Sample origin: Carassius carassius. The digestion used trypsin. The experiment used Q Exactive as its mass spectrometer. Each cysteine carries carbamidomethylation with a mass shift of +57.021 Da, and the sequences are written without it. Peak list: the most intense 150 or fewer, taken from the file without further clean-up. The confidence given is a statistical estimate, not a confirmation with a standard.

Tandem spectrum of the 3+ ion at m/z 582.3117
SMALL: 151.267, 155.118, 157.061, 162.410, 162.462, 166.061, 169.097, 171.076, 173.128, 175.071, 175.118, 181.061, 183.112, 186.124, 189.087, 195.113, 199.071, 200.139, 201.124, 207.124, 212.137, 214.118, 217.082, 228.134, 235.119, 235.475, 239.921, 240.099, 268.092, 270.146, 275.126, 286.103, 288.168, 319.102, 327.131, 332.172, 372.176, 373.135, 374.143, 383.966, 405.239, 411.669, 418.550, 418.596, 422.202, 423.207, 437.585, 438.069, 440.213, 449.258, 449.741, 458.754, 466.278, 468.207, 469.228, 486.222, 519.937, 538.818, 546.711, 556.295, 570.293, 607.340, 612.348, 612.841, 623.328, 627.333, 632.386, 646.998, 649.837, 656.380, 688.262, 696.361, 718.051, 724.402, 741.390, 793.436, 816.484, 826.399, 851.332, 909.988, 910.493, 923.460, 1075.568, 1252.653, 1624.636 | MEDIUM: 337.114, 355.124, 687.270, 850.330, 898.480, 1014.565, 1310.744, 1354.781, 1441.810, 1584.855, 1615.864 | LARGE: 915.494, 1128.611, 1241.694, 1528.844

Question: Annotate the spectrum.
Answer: 157.06: int(SS-H2O); 173.13: int(SI-CO); 175.07: int(SS); 175.12: y1+; 183.11: int(SI-H2O); 186.12: int(NV-CO); 189.09: a2+; 199.07: b2-H2O+; 200.14: int(LN-CO); 201.12: int(SI); 214.12: int(NV); 217.08: b2+; 228.13: int(LN); 286.10: b3-H2O+; 373.14: b4-H2O+; 449.74: y8-NH3++; 486.22: b5-H2O+; 556.30: y10-NH3++; 612.35: y11-H2O++; 612.84: y11-NH3++; 632.39: y5+; 898.48: y8-NH3+; 915.49: y8+; 1014.57: y9+; 1128.61: y10+; 1241.69: y11+; 1354.78: y12+; 1441.81: y13+; 1528.84: y14+; 1615.86: y15+

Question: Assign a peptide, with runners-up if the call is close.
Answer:
  ESSSILNVPGESTLRR: secure, 99%

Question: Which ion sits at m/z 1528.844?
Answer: The annotation at m/z 1528.844 is y14+, which stands for the last 14 residues (SSILNVPGESTLRR), charge 1+.